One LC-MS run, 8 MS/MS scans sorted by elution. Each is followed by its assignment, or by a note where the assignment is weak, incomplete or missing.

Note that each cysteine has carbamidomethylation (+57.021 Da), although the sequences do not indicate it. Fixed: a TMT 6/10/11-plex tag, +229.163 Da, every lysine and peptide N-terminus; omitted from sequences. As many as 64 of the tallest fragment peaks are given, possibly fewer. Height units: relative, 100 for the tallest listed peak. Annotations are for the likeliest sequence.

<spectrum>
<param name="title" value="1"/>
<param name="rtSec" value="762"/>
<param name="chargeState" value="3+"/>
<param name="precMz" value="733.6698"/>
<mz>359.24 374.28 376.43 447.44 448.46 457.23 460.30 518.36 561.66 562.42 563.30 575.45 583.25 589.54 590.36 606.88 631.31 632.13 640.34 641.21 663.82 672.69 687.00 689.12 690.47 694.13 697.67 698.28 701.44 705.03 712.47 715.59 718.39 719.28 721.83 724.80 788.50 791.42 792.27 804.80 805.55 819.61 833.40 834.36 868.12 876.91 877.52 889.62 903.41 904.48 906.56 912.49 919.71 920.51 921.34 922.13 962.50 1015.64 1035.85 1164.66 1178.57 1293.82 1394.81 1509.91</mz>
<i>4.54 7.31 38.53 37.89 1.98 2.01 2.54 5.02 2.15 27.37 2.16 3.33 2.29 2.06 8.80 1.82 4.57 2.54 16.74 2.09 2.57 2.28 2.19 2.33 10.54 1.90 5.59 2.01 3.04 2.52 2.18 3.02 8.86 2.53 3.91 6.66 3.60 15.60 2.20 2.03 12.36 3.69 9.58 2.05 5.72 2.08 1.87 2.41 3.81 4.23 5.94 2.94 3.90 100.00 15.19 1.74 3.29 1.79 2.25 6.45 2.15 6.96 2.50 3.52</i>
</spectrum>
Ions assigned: 376.43 y1 | 447.44 y2 | 562.42 y3 | 690.47 y4 | 805.55 y5 | 906.56 y6 | 518.36 y7(2+) | 640.34 y9(2+) | 705.03 y10(2+) | 575.45 b3 | 791.42 b5 | 920.51 b6 | 1394.81 b10 | 819.61 b12(2+) | 876.91 b13(2+) | 912.49 b14(2+) | 788.50 y5-NH3 | 889.62 y6-NH3 | 448.46 y2 iso1 | 563.30 y3 iso1 | 792.27 b5 iso1 | 921.34 b6 iso1
Proposed peptide: SEESEEPM[+15.9949]ETDQN[+0.9840]AK, good, 85%; alternatively SEESEEP[+15.9949]METDQN[+0.9840]AK, speculative, 10%
Positional isomers that this scan does not fully resolve.
Mods: oxidation on M8 and deamidation on N13
Formula: C83[13C]8H145N19[15N]2O39S
Share of listed intensity explained: 67%
Measured neutral mass: 2197.988 Da

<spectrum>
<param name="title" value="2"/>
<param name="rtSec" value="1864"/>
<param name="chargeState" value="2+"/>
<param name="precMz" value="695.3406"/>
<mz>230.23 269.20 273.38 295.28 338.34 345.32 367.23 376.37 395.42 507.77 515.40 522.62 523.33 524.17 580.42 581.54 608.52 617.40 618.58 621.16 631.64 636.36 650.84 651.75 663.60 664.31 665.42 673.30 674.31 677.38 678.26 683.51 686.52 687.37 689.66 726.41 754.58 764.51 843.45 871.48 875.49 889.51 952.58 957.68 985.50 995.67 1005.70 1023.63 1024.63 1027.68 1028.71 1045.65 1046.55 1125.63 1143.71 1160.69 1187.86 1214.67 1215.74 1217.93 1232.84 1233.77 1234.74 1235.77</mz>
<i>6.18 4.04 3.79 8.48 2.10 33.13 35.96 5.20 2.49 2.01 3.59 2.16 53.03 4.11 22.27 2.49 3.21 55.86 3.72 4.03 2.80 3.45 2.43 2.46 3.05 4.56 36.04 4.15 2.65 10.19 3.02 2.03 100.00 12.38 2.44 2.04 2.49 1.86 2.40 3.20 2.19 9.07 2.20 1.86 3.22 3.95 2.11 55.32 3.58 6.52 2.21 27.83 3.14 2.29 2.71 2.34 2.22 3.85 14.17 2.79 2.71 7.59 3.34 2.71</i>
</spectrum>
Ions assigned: 338.34 y2 | 395.42 y3 | 523.33 y4 | 636.36 y5 | 764.51 y6 | 952.58 y8 | 1023.63 y9 | 367.23 b1 | 754.58 b5 | 995.67 b7 | 1215.74 b9 | 726.41 a5 | 686.52 p-H2O(2+) | 524.17 y4 iso1
Proposed peptide: DAGMQLQGYR with a sodium ion in place of a proton (+21.982 Da); the site is not settled, good, 90%
Measured neutral mass: 1388.667 Da

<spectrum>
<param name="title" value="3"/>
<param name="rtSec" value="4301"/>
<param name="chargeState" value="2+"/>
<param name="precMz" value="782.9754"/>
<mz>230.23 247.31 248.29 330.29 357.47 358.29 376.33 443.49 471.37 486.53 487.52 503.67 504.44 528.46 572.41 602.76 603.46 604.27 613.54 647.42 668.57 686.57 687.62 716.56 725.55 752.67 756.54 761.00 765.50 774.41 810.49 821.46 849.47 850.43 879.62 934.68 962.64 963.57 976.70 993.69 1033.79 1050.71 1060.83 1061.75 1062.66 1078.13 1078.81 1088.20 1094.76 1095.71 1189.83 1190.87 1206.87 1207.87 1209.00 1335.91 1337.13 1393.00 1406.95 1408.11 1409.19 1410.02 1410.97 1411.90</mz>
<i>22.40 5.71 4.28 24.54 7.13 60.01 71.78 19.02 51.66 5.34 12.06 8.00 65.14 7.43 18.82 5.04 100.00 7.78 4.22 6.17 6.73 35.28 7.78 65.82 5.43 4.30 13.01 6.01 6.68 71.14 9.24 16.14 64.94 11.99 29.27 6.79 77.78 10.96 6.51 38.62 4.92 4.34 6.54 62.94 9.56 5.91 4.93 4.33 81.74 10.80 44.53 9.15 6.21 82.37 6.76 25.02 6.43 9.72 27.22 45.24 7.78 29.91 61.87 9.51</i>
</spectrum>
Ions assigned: 376.33 y1 | 504.44 y2 | 603.46 y3 | 716.56 y4 | 879.62 y5 | 993.69 y6 | 1094.76 y7 | 1207.87 y8 | 358.29 b1 | 471.37 b2 | 572.41 b3 | 686.57 b4 | 849.47 b5 | 962.64 b6 | 1061.75 b7 | 1189.83 b8 | 486.53 y2-H2O | 976.70 y6-NH3 | 668.57 b4-H2O | 330.29 a1 | 443.49 a2 | 821.46 a5 | 934.68 a6 | 1033.79 a7 | 774.41 p-H2O(2+) | 604.27 y3 iso1 | 687.62 b4 iso1 | 850.43 b5 iso1 | 963.57 b6 iso1 | 1062.66 b7 iso1 | 1095.71 y7 iso1 | 1190.87 b8 iso1 | 1209.00 y8 iso1
Proposed peptide: QITNYIVQK, firm, 99%
Mods: only the fixed ones
Formula: C66[13C]8H123N15[15N]2O19
Share of listed intensity explained: 76%
Measured neutral mass: 1563.936 Da

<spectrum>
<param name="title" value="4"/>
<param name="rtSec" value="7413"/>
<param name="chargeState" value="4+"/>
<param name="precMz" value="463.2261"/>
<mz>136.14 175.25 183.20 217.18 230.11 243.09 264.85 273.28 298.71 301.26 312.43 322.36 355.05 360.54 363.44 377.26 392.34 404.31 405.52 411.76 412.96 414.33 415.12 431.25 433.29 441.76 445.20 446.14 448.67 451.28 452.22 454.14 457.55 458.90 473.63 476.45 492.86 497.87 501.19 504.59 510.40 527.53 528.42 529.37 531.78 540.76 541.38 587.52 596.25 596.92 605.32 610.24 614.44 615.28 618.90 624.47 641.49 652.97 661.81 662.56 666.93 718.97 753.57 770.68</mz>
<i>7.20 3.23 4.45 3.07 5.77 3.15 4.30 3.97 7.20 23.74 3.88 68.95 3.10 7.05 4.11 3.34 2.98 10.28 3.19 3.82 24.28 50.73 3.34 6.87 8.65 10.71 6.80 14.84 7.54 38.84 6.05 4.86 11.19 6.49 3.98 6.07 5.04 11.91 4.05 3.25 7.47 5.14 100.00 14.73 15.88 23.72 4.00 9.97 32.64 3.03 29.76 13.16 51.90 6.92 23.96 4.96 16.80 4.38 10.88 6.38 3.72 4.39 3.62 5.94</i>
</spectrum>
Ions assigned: 175.25 y1 | 322.36 y2 | 451.28 y3 | 614.44 y4 | 457.55 y7(2+) | 540.76 y8(2+) | 605.32 y9(2+) | 661.81 y10(2+) | 718.97 y11(2+) | 301.26 b1 | 414.33 b2 | 528.42 b3 | 641.49 b4 | 497.87 b7(2+) | 618.90 b9(2+) | 433.29 y3-H2O | 531.78 y8-H2O(2+) | 510.40 b3-H2O | 624.47 b4-NH3 | 273.28 a1 | 596.25 y9-H2O(2+) or y4-H2O | 136.14 Y immonium | 452.22 y3 iso1 | 529.37 b3 iso1 | 615.28 y4 iso1
Proposed peptide: ALNLEEGIEYEFR and a calcium ion in place of two protons (+37.947 Da), position not fixed by the fragments, good, 90%
Measured neutral mass: 1848.875 Da

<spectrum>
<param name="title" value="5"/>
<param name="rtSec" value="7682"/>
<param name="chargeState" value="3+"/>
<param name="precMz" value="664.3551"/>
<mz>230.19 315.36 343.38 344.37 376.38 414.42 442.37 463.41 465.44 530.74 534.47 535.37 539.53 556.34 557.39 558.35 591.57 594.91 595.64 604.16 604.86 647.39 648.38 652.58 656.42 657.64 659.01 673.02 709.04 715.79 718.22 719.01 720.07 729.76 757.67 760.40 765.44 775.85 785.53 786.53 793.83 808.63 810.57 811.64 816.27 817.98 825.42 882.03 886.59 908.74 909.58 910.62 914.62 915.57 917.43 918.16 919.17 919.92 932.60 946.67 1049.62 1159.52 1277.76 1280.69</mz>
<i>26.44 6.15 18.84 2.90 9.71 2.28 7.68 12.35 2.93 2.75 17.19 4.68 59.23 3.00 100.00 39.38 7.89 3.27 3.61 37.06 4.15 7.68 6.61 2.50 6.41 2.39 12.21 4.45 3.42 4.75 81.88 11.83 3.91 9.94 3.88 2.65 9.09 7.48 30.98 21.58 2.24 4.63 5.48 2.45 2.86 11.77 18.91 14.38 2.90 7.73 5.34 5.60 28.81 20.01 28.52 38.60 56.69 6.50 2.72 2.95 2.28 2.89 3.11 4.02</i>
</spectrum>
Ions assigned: none made
Proposed peptide: no reliable match
Measured neutral mass: 1990.043 Da

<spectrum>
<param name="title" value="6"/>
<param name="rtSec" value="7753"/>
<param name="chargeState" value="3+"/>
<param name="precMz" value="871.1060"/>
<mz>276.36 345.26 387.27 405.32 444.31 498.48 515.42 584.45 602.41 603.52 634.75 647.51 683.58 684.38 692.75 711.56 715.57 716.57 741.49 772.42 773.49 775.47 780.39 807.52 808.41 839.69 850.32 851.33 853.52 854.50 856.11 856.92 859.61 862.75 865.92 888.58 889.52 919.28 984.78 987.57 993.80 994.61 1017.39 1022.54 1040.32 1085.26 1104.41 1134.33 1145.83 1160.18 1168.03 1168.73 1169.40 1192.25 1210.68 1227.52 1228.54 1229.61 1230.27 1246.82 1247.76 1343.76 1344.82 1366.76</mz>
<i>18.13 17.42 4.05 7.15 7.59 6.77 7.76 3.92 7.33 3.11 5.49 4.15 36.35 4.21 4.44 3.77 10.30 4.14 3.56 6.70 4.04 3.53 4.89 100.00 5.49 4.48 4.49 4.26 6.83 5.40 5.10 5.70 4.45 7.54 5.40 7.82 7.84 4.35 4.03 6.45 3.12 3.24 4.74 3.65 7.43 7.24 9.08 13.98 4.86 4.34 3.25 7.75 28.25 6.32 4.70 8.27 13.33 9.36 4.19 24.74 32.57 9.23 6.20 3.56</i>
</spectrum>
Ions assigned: 276.36 y2 | 405.32 y3 | 775.47 y6 | 888.58 y7 | 1246.82 y10 | 1134.33 y20(2+) | 345.26 b1 | 444.31 b2 | 515.42 b3 | 602.41 b4 | 715.57 b5 | 859.61 b7 | 987.57 b8 | 683.58 b11(2+) | 1104.41 b18(2+) | 1168.73 b19(2+) | 387.27 y3-H2O | 584.45 b4-H2O | 853.52 b14-H2O(2+) | 603.52 b4 iso1 | 716.57 b5 iso1
Proposed peptide: DVASLGSQLQDTQELLQEETR + a sodium ion in place of a proton (+21.982 Da) (site open), good, 90%
Measured neutral mass: 2610.296 Da

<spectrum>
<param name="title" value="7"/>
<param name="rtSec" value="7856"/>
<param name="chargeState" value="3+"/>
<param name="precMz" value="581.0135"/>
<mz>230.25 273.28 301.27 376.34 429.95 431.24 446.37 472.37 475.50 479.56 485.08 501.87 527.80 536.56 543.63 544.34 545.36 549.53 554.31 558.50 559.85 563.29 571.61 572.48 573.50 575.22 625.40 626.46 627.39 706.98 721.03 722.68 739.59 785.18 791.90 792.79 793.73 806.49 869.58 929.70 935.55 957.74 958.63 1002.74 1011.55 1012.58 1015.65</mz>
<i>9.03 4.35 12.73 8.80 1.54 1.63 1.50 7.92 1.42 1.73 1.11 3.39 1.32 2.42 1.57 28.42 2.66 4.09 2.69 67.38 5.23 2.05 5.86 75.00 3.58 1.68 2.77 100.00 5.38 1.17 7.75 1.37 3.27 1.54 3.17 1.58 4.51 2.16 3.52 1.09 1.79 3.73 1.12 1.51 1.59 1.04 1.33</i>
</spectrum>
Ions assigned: 376.34 y1 | 572.48 y3 | 806.49 y5 | 501.87 y7(2+) | 558.50 y8(2+) | 721.03 y11(2+) | 301.27 b1 | 626.46 b4 | 739.59 b5 | 549.53 y8-H2O(2+) | 273.28 a1 | 573.50 y3 iso1 | 627.39 b4 iso1
Proposed peptide: APLDIPVPDPVK + a sodium ion in place of a proton (+21.982 Da) (site open), good, 90%
Measured neutral mass: 1740.019 Da

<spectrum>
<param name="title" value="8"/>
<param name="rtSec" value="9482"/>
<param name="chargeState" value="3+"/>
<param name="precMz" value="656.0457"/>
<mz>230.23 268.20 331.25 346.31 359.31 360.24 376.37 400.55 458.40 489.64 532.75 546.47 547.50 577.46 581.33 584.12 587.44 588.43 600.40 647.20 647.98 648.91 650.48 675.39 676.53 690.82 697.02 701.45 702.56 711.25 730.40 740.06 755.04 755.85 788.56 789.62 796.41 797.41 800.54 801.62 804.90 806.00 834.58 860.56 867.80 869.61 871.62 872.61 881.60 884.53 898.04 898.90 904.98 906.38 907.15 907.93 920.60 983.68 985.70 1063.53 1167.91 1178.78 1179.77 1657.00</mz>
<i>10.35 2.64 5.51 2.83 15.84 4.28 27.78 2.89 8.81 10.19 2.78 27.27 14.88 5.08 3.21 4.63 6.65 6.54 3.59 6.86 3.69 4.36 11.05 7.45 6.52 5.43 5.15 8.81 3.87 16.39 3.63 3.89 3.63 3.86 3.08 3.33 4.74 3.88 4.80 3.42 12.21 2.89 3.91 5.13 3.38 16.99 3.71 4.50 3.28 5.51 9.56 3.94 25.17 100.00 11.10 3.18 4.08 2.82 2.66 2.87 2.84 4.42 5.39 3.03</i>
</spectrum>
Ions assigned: none made
Proposed peptide: none found
Measured neutral mass: 1965.115 Da

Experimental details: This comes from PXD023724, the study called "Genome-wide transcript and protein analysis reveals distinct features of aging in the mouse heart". organism=Mus musculus. Experimental condition: strain: Diversity Outbred; material: heart; mixed in run: 10 mice of ages 6, 12 and 18 months, both sexes. Proteolytic enzyme: trypsin. Precursors were fragmented using CID; instrument: Orbitrap Fusion. Low-resolution MS/MS; allow 0.5 m/z on fragment masses.